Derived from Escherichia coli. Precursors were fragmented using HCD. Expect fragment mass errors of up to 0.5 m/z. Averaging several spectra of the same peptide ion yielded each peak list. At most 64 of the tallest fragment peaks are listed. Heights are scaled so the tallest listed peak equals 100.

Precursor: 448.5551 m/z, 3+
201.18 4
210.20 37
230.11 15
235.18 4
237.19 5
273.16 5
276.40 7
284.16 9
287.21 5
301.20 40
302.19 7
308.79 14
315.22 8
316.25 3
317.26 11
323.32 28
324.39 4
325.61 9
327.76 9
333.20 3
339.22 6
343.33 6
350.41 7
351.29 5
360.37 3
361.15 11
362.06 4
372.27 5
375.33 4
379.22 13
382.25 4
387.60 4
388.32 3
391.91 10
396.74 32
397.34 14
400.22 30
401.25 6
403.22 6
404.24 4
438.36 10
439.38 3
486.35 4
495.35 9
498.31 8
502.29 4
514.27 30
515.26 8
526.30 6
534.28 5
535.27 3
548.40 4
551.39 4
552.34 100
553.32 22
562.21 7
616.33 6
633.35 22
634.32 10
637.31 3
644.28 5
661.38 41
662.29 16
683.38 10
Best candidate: YHVNFMGGDL(+6.02)GK 99%
Molecular formula: C54[13C]6H88N16O17S | Bond coverage: 8 of 11 | Protein: Thiol:disulfide interchange protein DsbA (dsbA, P0AEG4) | Protein positions: 78-89 | Species: Escherichia coli | Stretches of unproven order: Y1-H2, L10-K12
Assignments: a2 273.16, b2 301.20, y3 323.32, a3 372.27, b3-18 382.25, b6^2 396.74, b3 400.22, b3+i 401.25, y4 438.36, y4+i 439.38, y5 495.35, b4 514.27, b4+i 515.26, y6 552.34, y6+i 553.32, a5 633.35, b5 661.38, b5+i 662.29, y7 683.38